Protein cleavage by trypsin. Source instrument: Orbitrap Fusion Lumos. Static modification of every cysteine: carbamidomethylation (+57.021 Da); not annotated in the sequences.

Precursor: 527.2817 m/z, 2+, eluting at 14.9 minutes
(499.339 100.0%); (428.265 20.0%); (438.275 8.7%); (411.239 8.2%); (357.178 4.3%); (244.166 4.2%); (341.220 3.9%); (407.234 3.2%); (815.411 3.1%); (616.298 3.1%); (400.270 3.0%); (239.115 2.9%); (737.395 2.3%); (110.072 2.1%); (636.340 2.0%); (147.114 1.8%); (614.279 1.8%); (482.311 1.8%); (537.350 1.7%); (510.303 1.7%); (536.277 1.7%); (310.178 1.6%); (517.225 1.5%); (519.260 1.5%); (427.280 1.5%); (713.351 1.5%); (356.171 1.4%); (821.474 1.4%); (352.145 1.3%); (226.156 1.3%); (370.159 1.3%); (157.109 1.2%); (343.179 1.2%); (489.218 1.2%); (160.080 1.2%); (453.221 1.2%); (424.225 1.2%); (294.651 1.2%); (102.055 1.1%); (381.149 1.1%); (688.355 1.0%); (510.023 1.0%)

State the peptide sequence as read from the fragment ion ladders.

Precursor (2+) at m/z 527.2817: neutral mass 1052.549 Da.

y series, reading in from the C-terminus, initial value water plus a proton (19.018):
y1 147.114: +128.096 = K
y2 244.166: +97.052 = P
y3 341.220: +97.054 = P
y4 438.275: +97.055 = P
y5 537.350: +99.075 = V
y7 821.474: +284.124 = a gap that fits F + H (order open)
Spacing between the final y ion and MH+: 232.08 = a gap that fits M + T (order open)

The b series goes from the N-terminus, and its starting value is a proton (1.007):
b 370.159: +369.152 = residues not identified by this step
b 517.225: +147.066 = F
b 616.298: +99.073 = V
b 713.351: +97.053 = P
Subtract the last b ion from the whole peptide (MH+, less water): 322.19 = residues not identified by this step

b 370.159 plus y 821.474 differs from the neutral mass plus two protons by 137.07 = H

Reading, N- to C-terminus: [232.08 Da]HFVPPPK (unresolved stretches are given as masses).

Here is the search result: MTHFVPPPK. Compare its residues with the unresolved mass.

The gap of 232.08 is MT, calculated 232.088.
Peptide mass: 1052.548 Da (calculated).

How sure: 99%
Assignments: 110.072 = imm. H; 147.114 = y(1); 226.156 = y(2)-H2O; 244.166 = y(2); 341.220 = y(3); 352.145 = b(3)-H2O; 357.178 = b(6)^2; 370.159 = b(3); 411.239 = y(7)^2; 438.275 = y(4); 517.225 = b(4); 537.350 = y(5); 616.298 = b(5); 713.351 = b(6); 821.474 = y(7)